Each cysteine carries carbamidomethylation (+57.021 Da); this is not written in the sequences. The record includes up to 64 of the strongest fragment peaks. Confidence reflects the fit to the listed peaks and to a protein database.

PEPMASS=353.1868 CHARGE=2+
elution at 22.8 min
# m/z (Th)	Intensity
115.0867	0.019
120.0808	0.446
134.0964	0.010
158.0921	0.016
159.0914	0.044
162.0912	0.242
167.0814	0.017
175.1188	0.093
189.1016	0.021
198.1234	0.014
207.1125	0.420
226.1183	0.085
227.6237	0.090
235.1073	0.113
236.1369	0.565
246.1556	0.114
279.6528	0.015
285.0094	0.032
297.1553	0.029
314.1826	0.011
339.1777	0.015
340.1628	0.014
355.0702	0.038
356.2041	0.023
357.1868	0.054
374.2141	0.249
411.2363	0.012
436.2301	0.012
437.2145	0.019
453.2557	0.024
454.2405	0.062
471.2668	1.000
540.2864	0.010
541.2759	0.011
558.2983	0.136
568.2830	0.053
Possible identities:
  FSPQAR (99%)
Theoretical neutral mass: 704.3606 Da | Order not fixed by the main ion series: none
Fragment ions: 120.0808 is F immonium, 158.0921 is y1-17, 175.1188 is y1, 198.1234 is internal PQ-28, 207.1125 is a2, 226.1183 is internal PQ, 227.6237 is y4-17^2, 235.1073 is b2, 236.1369 is y4^2, 246.1556 is y2, 279.6528 is y5^2, 297.1553 is internal PQA, 356.2041 is y3-18, 357.1868 is y3-17, 374.2141 is y3, 453.2557 is y4-18, 454.2405 is y4-17, 471.2668 is y4, 540.2864 is y5-18, 541.2759 is y5-17, 558.2983 is y5

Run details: Sample source (organism): Homo sapiens. Protease for the digest: trypsin. Dissociation method: HCD.